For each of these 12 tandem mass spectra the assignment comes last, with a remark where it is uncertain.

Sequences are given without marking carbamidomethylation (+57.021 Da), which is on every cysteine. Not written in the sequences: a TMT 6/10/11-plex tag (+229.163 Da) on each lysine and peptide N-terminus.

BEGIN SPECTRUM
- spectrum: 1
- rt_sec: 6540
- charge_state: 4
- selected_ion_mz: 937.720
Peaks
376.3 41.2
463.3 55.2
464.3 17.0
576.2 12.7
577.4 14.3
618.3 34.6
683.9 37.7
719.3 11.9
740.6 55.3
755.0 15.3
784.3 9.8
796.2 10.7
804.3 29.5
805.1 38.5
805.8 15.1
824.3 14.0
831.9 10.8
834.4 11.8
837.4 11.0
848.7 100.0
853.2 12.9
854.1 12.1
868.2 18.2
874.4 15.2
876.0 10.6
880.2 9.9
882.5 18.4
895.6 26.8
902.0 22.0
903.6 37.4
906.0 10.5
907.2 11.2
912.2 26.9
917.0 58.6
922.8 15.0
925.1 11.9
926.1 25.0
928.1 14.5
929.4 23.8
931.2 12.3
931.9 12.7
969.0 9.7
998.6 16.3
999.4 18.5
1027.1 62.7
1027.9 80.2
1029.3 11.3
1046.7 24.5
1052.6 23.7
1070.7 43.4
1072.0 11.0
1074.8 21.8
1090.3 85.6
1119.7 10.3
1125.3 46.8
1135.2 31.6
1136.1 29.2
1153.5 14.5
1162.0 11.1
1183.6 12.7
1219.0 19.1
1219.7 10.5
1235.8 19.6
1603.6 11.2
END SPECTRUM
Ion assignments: y1 (376.3), y2 (463.3), y2 13C (464.3), y3 (576.2), b9^2 (618.3), b10^2 (683.9), b11^2 (740.6), b12^2 (805.1), b15-18^2 (925.1), y17^2 (998.6), y18^2 (1027.1), y19^2 (1070.7), b18^2 (1074.8), y8 (1125.3), y20^2 (1135.2), b20^2 (1183.6)
Best hit: TTTSEELEDMLESGNPAIFASGIIM(ox)DSSISK
Probability correct: 90%

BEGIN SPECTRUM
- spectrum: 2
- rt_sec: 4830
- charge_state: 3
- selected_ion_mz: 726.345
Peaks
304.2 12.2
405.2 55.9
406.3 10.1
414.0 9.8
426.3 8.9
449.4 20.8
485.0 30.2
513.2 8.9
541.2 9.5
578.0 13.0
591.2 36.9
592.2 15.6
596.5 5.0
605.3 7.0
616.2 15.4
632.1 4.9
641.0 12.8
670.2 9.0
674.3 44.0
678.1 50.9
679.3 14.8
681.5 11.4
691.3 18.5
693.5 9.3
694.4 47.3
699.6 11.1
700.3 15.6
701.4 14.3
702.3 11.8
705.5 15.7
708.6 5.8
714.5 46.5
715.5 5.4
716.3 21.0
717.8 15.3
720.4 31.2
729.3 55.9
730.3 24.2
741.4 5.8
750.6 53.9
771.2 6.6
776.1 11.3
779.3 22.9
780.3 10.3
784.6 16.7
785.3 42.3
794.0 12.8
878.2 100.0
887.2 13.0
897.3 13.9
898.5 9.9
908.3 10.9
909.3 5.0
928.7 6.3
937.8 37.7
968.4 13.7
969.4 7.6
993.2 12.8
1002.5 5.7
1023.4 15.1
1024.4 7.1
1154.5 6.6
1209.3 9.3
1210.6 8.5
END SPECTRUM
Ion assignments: y2 (304.2), y3 (405.2), y3 13C (406.3), b8^2 (485.0), b9^2 (513.2), b3-18 (541.2), b10^2 (578.0), y4 (591.2), y4 13C (592.2), y10^2 (605.3), b4 (616.2), y11^2 (641.0), y5 (678.1), y5 13C (679.3), b12^2 (700.3), parent-18^3 (720.4), b5 (729.3), b5 13C (730.3), b13-18^2 (741.4), b13^2 (750.6), y6 (779.3), y6 13C (780.3), b14^2 (794.0), b7 (897.3), b7 13C (898.5), y7 (908.3), y7 13C (909.3), b16^2 (937.8), b8 (968.4), b8 13C (969.4), y8 (1023.4), y8 13C (1024.4), b10 (1154.5), y10 (1209.3)
Best hit: EEAGLPAAGEDETSWTER
Probability correct: 99%

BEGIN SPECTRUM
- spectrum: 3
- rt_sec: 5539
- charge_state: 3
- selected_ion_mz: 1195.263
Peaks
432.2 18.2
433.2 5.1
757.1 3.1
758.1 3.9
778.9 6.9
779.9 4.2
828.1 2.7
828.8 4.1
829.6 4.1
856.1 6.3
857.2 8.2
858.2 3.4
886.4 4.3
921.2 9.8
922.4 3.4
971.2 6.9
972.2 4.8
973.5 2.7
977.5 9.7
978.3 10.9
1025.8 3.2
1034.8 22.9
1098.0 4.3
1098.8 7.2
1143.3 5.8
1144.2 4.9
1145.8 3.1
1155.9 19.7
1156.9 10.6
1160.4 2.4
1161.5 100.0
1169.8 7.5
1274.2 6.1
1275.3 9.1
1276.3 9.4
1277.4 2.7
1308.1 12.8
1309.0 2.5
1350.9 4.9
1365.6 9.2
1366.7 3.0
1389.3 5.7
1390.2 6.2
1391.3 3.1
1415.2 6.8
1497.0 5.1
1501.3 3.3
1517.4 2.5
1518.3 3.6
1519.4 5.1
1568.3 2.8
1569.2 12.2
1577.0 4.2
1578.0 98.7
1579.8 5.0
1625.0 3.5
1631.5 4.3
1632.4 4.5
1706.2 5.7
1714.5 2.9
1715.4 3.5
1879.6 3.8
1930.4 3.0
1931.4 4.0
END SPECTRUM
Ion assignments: b2 (432.2), b2 13C (433.2), y5 (757.1), b11^2 (778.9), y6 (856.1), b13^2 (857.2), b4 (886.4), b14^2 (921.2), y7 (971.2), y7 13C (972.2), b15^2 (977.5), b17^2 (1098.0), y9 (1143.3), y9 13C (1144.2), b18^2 (1155.9), y10 (1274.2), y11 (1389.3), y12 (1517.4)
Best hit: SDPKPGGTTQEVGQLLQDMGDDVYQQYR
Probability correct: 99%

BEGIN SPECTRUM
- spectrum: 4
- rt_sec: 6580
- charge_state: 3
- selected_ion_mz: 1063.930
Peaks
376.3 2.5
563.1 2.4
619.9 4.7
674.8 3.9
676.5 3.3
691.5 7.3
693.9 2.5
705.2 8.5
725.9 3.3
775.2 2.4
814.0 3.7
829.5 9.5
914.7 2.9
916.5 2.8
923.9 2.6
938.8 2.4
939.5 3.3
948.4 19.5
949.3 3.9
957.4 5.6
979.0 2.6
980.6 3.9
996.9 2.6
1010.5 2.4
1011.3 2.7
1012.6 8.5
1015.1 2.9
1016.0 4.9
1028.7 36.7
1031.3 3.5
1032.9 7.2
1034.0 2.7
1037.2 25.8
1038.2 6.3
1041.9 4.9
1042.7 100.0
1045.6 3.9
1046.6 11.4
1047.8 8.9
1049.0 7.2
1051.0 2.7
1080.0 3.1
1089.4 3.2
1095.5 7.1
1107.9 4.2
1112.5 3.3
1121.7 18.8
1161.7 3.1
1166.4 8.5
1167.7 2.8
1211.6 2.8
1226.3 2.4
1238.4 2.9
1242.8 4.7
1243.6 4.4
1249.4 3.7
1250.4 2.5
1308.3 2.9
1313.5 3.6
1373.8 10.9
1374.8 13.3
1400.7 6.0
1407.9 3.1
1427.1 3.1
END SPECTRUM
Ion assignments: y1 (376.3), b5 (705.2), b13^2 (814.0), y19^3 (829.5), y6 (948.4), y6 13C (949.3), b16^2 or b8 (1012.6), y15^2 (1032.9), b17^2 (1047.8), y7 (1095.5), b18^2 (1121.7), y8 (1166.4), y9 (1313.5)
Best hit: TSSSIPPIILLQFLHM(ox)AFPQFAEK
Probability correct: 90%

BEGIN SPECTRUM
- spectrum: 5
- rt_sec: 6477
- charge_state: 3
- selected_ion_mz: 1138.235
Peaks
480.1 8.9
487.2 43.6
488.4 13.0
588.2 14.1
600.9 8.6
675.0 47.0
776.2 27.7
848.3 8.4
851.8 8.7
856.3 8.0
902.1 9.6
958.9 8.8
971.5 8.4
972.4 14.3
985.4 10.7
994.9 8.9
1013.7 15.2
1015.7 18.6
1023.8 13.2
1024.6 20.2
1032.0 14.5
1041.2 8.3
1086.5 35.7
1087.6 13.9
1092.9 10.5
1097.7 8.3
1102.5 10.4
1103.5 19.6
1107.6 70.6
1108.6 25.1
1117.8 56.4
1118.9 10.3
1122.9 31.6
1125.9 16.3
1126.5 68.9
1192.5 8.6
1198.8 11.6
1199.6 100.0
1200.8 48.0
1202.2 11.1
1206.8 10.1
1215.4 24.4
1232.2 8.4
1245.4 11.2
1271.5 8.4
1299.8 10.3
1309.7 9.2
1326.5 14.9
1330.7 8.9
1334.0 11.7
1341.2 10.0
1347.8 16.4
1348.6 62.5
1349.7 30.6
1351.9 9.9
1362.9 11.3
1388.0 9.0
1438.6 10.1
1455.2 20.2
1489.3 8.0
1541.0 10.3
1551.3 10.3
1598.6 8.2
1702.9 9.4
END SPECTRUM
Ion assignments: y5 (487.2), y5 13C (488.4), y6 (588.2), y14^2 (675.0), y8 (776.2), y17^2 (856.3), y19^2 (994.9), b9 (1086.5), b9 13C (1087.6), y21^2 (1107.6), b10 (1199.6), b22^2 (1245.4), y14 (1348.6), y14 13C (1349.7), b24^2 (1362.9), b14 (1702.9)
Best hit: TVAISDAAQLPQDYCTTPGGTLFSTTPGGTR
Probability correct: 90%

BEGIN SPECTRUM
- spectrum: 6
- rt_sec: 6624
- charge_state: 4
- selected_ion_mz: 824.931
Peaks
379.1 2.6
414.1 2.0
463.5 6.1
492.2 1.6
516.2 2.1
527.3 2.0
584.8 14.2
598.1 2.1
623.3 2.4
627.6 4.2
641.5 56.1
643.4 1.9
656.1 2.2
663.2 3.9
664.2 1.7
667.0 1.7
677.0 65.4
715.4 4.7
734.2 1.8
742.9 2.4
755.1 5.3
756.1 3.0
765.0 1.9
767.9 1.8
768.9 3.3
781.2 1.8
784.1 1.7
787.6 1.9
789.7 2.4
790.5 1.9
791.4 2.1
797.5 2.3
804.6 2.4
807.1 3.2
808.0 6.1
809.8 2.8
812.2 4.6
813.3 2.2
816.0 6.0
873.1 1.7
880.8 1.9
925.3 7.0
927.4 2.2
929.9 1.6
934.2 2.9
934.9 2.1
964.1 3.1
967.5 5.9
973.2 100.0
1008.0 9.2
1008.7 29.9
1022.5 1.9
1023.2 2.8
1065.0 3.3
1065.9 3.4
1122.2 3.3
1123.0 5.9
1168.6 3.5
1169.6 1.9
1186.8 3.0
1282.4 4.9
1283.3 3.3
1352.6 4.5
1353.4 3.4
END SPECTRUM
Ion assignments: y3 (379.1), b9^2 (584.8), y11^2 (641.5), b4 (656.1), y6-17 (663.2), y6-17 13C (664.2), b11^2 (677.0), b5 (755.1), b5 13C (756.1), b6 (812.2), b6 13C (813.3), b7 (925.3), y17^2 (973.2), b17^2 (1008.0), y18^2 (1008.7), y19^2 (1065.0), b9 (1168.6), b9 13C (1169.6), y11 (1282.4), y11 13C (1283.3), b11 (1352.6), b11 13C (1353.4)
Best hit: ILEAVGLQDIAPSPAYFPNFEDSTLFGR
Probability correct: 90%

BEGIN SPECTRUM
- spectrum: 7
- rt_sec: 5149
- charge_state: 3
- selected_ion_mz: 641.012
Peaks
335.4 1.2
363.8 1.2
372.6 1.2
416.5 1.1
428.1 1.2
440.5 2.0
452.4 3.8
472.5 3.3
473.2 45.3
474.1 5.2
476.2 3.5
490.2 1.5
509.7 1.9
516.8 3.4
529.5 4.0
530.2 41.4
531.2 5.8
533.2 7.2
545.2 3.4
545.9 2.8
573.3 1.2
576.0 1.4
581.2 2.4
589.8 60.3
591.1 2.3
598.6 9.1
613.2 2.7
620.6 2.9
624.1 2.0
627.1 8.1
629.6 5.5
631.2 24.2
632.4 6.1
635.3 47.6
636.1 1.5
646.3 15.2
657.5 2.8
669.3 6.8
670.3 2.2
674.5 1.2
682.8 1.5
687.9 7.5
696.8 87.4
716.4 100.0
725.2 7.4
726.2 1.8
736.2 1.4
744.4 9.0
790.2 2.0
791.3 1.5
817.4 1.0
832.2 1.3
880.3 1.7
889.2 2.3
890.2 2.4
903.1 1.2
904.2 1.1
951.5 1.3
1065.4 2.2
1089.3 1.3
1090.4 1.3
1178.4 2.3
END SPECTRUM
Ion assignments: b2-18 (473.2), b2-18 13C (474.1), b7^2 (545.2), b8^2 (627.1), parent-18^3 (635.3), y6 (669.3), y6 13C (670.3), y12^2 (716.4)
Best hit: CTWLIEGYPNAVLR
Probability correct: 90%

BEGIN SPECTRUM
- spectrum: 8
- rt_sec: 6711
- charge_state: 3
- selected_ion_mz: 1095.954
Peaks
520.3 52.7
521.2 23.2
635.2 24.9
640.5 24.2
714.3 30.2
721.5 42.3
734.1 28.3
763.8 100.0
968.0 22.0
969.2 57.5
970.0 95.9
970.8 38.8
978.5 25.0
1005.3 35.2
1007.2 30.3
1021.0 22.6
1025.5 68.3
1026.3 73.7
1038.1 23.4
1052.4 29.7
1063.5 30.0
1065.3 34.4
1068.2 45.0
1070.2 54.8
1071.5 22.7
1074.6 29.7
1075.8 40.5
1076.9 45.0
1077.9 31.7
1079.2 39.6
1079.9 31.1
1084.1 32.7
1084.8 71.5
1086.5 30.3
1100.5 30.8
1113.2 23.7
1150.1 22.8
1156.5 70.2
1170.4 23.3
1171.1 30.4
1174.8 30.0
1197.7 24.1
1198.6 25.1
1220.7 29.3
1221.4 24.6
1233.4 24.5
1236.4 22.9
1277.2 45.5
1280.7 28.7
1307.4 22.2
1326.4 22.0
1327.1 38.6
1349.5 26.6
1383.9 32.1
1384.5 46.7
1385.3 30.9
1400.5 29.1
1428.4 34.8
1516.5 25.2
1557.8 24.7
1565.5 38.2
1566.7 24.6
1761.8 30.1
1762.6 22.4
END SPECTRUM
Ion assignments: y3 (520.3), y3 13C (521.2), y4 (635.2), b9^2 (763.8), b13^2 (970.0), b7 (1005.3), b14^2 (1026.3), y8-17 (1071.5), b16^2 (1156.5), y17^2 (1197.7), y18^2 (1233.4), b18^2 (1277.2), b19^2 (1326.4), b20^2 (1383.9)
Best hit: MANQFALYKPVTDLFLQLVDSGK
Probability correct: 90%

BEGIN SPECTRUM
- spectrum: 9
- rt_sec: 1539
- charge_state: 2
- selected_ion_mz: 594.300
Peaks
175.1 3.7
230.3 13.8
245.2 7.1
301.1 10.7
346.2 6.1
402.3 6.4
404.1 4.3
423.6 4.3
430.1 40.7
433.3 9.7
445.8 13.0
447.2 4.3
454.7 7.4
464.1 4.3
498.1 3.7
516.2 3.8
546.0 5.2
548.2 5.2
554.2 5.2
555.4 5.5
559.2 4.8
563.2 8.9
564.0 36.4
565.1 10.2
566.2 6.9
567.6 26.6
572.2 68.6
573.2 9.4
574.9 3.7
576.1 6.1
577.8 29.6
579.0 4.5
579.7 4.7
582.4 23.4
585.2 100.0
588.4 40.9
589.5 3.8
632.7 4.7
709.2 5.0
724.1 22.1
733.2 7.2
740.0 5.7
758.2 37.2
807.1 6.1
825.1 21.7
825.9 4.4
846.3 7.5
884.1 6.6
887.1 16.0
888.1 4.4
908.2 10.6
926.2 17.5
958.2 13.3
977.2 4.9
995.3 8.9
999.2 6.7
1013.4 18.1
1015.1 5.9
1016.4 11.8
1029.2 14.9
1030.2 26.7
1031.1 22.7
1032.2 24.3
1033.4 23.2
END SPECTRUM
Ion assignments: y1 (175.1), b1 (301.1), b2 (430.1), y4-17 (447.2), y4 (464.1), parent-18^2 (585.2), b4 (724.1), y6 (758.2), b5-18 (807.1), b5 (825.1), b5 13C (825.9), y7 (887.1), y7 13C (888.1), b6-18 (908.2), b6 (926.2), b7-18 (995.3), b7 (1013.4)
Best hit: AEYMTTSR
Probability correct: 99%

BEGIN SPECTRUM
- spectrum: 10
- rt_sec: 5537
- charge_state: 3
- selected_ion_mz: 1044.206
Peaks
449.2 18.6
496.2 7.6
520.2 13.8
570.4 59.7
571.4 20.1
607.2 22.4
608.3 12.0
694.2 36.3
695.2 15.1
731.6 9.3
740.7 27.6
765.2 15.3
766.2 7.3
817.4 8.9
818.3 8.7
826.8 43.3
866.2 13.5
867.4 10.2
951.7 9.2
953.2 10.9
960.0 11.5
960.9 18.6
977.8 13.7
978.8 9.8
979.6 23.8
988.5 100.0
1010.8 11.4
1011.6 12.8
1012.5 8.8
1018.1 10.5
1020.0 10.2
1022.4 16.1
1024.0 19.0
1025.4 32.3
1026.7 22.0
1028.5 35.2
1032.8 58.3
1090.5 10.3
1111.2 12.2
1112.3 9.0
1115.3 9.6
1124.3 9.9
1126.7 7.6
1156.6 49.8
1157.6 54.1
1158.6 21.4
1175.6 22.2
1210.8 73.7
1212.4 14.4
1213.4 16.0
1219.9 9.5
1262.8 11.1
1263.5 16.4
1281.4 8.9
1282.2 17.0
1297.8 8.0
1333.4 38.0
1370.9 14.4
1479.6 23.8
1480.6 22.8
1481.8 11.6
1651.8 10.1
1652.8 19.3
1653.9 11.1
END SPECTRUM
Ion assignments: y4 (449.2), y5 (520.2), b3 (570.4), b3 13C (571.4), y6 (607.2), y7 (694.2), y7 13C (695.2), y8 (765.2), y8 13C (766.2), y18^2 (826.8), y9 (866.2), y10 (953.2), b17^2 (960.0), b18^2 (1010.8), y24-18^2 (1126.7), b9 (1156.6), y13 (1212.4), b24^2 (1262.8), y27^2 (1281.4), y16 (1479.6), y16 13C (1480.6), y18 or b14 (1651.8)
Best hit: LVQPPPPPTPPEATPAVTGTSTASSAGGCR
Probability correct: 90%

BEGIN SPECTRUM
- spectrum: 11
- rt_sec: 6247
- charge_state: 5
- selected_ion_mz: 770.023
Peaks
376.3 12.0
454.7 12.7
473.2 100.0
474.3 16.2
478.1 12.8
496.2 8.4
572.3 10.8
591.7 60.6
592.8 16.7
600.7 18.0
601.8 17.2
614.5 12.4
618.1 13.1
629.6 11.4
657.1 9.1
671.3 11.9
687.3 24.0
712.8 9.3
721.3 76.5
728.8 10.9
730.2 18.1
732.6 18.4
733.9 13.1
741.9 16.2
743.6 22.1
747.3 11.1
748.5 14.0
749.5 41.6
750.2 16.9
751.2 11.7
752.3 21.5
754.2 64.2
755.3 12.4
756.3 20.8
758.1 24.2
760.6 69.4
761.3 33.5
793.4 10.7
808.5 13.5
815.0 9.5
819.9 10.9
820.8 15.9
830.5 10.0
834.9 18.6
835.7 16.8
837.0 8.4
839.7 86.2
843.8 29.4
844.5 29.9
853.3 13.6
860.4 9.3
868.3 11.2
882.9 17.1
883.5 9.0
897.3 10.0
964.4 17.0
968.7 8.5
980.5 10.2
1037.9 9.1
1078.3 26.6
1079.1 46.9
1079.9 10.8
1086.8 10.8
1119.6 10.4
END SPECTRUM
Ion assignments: y1 (376.3), y2 or b3 (473.2), y3 (572.3), b5 (687.3)
Best hit: GGEDVPLDSTPVPAQLSQNLEVAAATQVAVSVPK
Probability correct: 60%

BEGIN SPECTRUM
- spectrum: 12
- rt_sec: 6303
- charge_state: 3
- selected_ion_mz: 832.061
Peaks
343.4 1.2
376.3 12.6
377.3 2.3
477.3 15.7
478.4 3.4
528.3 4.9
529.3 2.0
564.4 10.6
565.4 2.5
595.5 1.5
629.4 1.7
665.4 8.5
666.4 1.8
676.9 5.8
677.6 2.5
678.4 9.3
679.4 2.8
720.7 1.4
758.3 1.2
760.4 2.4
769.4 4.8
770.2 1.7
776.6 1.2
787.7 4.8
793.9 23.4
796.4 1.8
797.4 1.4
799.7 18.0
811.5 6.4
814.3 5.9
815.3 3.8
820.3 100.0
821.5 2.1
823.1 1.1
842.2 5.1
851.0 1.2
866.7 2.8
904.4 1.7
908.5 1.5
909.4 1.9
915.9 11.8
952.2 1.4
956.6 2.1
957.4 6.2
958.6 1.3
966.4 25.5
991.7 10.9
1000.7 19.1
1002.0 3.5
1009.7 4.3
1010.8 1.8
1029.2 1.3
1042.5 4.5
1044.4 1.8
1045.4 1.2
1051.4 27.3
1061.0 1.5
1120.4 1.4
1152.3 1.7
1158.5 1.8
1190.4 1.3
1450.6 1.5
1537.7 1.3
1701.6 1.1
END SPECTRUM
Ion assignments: y1 (376.3), y1 13C (377.3), y2 (477.3), y2 13C (478.4), y3 (564.4), y3 13C (565.4), y4 (665.4), y4 13C (666.4), b10-98^2 (676.9), b4 (678.4), b4 13C (679.4), b11-18^2 (760.4), b11^2 (769.4), parent-98^3 (799.7), y12-98^2 (811.5), b13-98^2 (866.7), b14^2 (966.4), b7 (991.7), b15-18^2 (1000.7), b15^2 (1009.7), b16-18^2 or b16-17^2 (1051.4), b10 (1450.6)
Best hit: ITSFPESES(ph)YSYETSTK
Probability correct: 85%
Other candidates: ITSFPES(ph)ESYSYETSTK (10%)
Too few site-determining ions to place the modification firmly.

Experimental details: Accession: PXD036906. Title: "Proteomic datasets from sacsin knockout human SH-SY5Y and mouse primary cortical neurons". Taxon: Mus musculus. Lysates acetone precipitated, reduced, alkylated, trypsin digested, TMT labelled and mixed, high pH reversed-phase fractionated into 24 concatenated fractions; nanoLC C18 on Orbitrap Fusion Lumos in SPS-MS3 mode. Proteins were cut into peptides with trypsin. These are CID spectra. Fragment tolerance: 0.5 m/z.